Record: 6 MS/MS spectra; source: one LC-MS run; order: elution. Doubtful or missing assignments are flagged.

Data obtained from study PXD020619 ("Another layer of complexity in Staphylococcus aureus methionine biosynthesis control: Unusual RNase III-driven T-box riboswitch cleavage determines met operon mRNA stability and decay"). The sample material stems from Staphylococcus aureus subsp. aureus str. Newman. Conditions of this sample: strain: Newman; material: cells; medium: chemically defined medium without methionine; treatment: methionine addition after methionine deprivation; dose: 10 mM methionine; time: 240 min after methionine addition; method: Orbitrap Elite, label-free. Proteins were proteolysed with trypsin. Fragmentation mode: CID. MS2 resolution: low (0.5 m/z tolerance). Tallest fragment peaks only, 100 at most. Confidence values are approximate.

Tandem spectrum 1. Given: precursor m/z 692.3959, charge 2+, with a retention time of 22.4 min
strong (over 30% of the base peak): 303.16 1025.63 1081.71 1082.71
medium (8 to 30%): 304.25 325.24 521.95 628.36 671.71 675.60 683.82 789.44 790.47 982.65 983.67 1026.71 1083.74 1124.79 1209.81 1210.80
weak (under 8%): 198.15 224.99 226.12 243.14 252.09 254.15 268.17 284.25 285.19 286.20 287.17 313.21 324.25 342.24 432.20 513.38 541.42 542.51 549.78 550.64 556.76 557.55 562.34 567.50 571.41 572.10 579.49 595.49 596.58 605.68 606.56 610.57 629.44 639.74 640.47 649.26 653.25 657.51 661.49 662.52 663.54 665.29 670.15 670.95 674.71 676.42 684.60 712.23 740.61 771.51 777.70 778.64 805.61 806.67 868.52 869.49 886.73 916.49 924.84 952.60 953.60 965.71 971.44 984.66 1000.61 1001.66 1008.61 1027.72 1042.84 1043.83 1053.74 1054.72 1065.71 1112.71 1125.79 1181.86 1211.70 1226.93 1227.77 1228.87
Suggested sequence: GK[Carbamidomethyl]VPRPIFEQR
Probability correct: 40%
Other candidates: [Carbamidomethyl]-GKVPRPIFEQR, probability 35%; anything else, probability 25%
Too few site-determining ions to place the modification firmly.
What each peak is (top candidate):
y2 303.16
y3 432.20
y4 579.49
y6 789.44
y8²⁺ 521.95
b2 243.14
b3 342.24
b5 595.49
b7 805.61
b8 952.60
b9 1081.71
b10 1209.81
y2-NH3 286.20
y6-H2O 771.51
y8-NH3 1025.63
y9-NH3 1124.79
b2-NH3 226.12
b3-H2O 324.25
b3-NH3 325.24
b6-NH3 or y5-NH3 675.60
p-H2O²⁺ 683.82
b5 M+1 596.58
y6 M+1 790.47
b7 M+1 806.67
b8 M+1 953.60
y8-NH3 M+1 1026.71
b9 M+1 1082.71
y9-NH3 M+1 1125.79
b10 M+1 1210.80

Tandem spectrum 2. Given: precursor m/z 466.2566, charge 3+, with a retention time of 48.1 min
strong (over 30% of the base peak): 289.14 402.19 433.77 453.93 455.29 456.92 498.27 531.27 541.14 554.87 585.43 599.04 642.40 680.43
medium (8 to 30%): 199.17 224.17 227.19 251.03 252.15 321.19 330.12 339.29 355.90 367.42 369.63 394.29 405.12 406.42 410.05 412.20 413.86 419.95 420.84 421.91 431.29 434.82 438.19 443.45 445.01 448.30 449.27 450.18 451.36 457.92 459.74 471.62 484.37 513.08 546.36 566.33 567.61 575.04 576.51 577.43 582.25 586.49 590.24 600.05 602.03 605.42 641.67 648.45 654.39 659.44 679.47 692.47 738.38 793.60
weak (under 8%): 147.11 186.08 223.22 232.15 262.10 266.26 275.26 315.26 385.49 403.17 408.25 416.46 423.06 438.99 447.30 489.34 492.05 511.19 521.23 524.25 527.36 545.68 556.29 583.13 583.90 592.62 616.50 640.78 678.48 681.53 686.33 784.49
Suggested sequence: [Carbamidomethyl]-KIGVPGEQELGGR
Probability correct: 45%
Other candidates: K[Carbamidomethyl]IGVPGEQELGGR, probability 25%; [Carbamidomethyl]-KLGVPGEQELGGR, probability 15%; anything else, probability 15%
What each peak is (top candidate):
y2 232.15
y3 289.14
y4 402.19
y5 531.27
y6²⁺ 330.12
y9²⁺ 471.62
y10²⁺ 521.23
b1 186.08
b4 455.29
b7 738.38
b7²⁺ 369.63
b8²⁺ 433.77
b9²⁺ 498.27
b10²⁺ 554.87
y4 M+1 403.17

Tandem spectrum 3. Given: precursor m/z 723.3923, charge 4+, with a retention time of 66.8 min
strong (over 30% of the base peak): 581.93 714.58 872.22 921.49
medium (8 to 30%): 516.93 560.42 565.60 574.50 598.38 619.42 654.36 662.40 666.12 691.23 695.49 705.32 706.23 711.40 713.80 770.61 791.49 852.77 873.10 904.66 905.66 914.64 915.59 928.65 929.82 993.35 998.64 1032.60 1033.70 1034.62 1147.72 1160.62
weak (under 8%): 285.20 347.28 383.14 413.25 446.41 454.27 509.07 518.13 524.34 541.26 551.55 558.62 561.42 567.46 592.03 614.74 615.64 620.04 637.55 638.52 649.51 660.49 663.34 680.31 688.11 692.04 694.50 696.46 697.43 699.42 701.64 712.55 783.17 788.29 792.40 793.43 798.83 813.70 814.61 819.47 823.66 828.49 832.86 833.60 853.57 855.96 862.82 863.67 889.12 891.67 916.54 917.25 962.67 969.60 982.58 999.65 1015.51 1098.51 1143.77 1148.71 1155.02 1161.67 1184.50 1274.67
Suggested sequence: KPVEKPLLEIPAGKLEDDEDRVEAAK selected as M+1
Probability correct: 99%
Cleavages seen: 5 of 25; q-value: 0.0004; Residues the ladder does not order: K1-L8, I10-D17, E19-R21, V22-K26
What each peak is:
y5 516.93
y8 917.25
y17²⁺ 928.65
y17³⁺ 619.42
y18²⁺ 993.35
y18³⁺ 662.40
b17²⁺ 929.82
b10²⁺ or y10²⁺ 574.50
b16²⁺ or y16²⁺ 872.22

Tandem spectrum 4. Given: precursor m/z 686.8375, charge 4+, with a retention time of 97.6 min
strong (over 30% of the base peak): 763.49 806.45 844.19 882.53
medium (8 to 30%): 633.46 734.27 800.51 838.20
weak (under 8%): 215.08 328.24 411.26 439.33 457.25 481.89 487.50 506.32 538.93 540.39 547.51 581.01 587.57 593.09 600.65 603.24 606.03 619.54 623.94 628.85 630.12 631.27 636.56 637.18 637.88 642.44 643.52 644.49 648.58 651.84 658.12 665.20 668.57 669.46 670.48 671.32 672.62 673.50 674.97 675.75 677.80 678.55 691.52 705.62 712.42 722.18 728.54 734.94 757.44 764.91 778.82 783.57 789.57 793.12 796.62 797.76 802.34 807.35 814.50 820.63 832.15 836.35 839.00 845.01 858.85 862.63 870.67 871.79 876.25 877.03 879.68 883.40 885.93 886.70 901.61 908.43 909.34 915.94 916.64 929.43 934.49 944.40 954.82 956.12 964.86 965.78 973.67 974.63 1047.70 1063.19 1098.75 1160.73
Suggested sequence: VDLESEYTNHLFANHPSAVIAMER selected as M+1
Probability correct: 95%
Cleavages seen: 8 of 23; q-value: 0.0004; Residues the ladder does not order: Y7-H15, S17-R24
What each peak is:
y9 973.67
y19³⁺ 734.27
y20³⁺ 763.49
y21³⁺ 806.45
y22³⁺ 844.19
y23³⁺ 882.53
b2 215.08
b4 457.25
b6 673.50
b15²⁺ 885.93
b16²⁺ 934.49
y21-NH3³⁺ or y21-H2O³⁺ 800.51
y9 M+1 974.63

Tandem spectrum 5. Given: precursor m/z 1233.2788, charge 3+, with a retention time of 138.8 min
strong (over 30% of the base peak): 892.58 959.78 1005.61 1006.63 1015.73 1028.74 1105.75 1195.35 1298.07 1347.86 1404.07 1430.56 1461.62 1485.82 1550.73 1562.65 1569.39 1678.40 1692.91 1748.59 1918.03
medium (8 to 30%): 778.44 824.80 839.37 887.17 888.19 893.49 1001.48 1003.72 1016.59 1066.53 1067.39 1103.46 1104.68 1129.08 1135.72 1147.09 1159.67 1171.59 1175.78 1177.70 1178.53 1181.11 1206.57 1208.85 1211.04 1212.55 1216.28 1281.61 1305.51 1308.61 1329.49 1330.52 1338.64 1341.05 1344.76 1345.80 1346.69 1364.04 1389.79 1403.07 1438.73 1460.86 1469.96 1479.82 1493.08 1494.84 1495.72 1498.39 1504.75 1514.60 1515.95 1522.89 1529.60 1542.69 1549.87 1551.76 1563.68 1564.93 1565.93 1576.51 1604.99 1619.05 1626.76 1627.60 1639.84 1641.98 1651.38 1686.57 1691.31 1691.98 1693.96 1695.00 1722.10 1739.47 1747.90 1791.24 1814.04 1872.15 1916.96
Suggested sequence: LLEQLNQPEAHLYQIDVQSDEEVIN[Deamidated]GFEQIGK
Probability correct: 50%
Other candidates: LLEQLNQPEAHLYQ[Deamidated]IDVQSDEEVINGFEQIGK, probability 20%; LLEQLN[Deamidated]QPEAHLYQIDVQSDEEVINGFEQIGK, probability 5%; anything else, probability 25%
Too few site-determining ions to place the modification firmly.
What each peak is (top candidate):
y7 778.44
y9 1006.63
y10 1105.75
y25²⁺ 1430.56
b13 1549.87
b15 1791.24
b18²⁺ 1067.39
b27²⁺ 1562.65
b30²⁺ 1747.90
b23²⁺ or y12-NH3 1346.69
b25²⁺ or y13-H2O 1460.86

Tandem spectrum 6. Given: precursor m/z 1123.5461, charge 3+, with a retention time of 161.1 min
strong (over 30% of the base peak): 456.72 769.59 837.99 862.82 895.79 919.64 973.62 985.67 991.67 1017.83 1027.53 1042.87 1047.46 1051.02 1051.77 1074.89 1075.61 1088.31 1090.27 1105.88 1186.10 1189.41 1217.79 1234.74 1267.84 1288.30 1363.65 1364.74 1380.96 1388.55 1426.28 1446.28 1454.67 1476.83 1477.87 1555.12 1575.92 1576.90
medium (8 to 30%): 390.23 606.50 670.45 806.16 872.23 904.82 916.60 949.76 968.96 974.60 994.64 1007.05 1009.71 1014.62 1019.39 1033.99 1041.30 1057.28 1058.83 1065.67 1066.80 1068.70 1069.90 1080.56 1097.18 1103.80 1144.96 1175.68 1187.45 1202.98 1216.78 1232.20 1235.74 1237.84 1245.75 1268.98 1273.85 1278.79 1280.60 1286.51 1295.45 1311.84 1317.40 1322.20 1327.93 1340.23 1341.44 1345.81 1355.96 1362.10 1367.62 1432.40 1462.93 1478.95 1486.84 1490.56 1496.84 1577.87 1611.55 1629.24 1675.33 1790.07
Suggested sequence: IN[Deamidated]NPTHQLFQFSASDTSVIFEETDGETVLK
Probability correct: 35%
Other candidates: INN[Deamidated]PTHQLFQFSASDTSVIFEETDGETVLK, probability 30%; INNPTHQ[Deamidated]LFQFSASDTSVIFEETDGETVLK, probability 10%; anything else, probability 25%
Too few site-determining ions to place the modification firmly.
What each peak is (top candidate):
y8 862.82
y9 991.67
y11 1267.84
y12 1380.96
y19²⁺ 1014.62
y20²⁺ 1088.31
b8 919.64
y13-NH3 1462.93
b27-H2O²⁺ 1496.84
y11 M+1 1268.98